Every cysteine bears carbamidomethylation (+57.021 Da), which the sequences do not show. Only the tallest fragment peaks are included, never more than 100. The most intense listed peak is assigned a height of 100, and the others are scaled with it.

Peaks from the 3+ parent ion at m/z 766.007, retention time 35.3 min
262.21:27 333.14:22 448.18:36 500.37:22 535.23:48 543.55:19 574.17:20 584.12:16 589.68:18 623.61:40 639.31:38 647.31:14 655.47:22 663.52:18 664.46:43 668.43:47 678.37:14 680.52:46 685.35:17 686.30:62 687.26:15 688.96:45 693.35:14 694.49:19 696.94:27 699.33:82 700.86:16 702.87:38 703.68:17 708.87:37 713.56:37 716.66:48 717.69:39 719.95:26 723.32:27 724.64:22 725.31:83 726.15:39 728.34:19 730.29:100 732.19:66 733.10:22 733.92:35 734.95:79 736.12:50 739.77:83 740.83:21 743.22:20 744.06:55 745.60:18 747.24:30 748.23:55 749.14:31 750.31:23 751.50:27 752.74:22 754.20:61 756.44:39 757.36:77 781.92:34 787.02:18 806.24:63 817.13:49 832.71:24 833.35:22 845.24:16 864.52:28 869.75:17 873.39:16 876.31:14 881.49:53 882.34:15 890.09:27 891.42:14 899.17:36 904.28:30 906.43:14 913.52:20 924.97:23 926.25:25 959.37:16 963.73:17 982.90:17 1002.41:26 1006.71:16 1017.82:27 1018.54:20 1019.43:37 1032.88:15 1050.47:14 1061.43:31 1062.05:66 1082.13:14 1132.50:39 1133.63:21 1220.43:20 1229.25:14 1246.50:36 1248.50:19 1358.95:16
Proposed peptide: AGELEGEFADLGGWEAESDASR (0.99)
Modifications: none
Calculated monoisotopic mass: 2294.9927 Da
Bond coverage: 15 of 21
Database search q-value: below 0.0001
Precursor neutral mass: 2294.999 Da
Fragment matches:
y14++: 732.19
y15++: 806.24
b7: 686.30
b17++: 881.49
b16++: 817.13
y5: 535.23
b14++: 716.66
y6: 664.46
b13++: 623.61
b11: 1132.50
y12++: 639.31
b10: 1019.43
y17++: 899.17
b13: 1246.50
y4: 448.18
b21++: 1061.43
b9: 904.28
y8: 864.52
b20++: 1017.82
y2: 262.21
y13++: 696.94
b18++: 924.97
b8: 833.35
y3: 333.14
b5: 500.37
b11 iso1: 1133.63
y18++: 963.73
b7 iso1: 687.26
y9: 1050.47
y6-NH3: 647.31

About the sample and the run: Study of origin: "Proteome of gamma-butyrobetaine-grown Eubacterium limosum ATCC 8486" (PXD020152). The sample was sourced from Eubacterium limosum. Enzyme used for proteolysis: trypsin. Analysis was carried out on Orbitrap Fusion. Fragments were measured at unit resolution, so match them within 0.5 m/z.